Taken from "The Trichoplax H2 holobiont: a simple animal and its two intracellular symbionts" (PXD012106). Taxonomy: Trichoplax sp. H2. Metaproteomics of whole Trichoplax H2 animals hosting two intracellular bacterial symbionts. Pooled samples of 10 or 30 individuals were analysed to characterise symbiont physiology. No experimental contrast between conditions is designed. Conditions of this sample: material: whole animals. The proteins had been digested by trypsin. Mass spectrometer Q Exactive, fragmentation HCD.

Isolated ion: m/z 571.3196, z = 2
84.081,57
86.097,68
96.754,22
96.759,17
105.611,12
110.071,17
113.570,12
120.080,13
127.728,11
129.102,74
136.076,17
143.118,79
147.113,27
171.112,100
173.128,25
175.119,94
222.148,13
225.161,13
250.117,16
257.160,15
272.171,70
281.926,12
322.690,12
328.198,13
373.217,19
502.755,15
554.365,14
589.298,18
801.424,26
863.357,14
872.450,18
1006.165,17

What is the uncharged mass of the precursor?
The expression (m/z − 1.00728) × 2 evaluates to 1140.625 Da.

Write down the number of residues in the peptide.
The peptide has 11 residues.

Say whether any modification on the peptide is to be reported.
No, none.

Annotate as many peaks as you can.
143.12 is a2, 171.11 is b2, 175.12 is y1, 272.17 is y2, 373.22 is y3, 801.42 is y7, 872.45 is y8

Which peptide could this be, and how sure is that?
#1 VAVASNQVTPR, near certain

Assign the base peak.
m/z: 171.112 | Ion: b2 | Description: the first 2 residues (VA), charge 1+

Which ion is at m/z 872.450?
Ion: y8. m/z: 872.450. Corresponds to the last 8 residues (ASNQVTPR), charge 1+.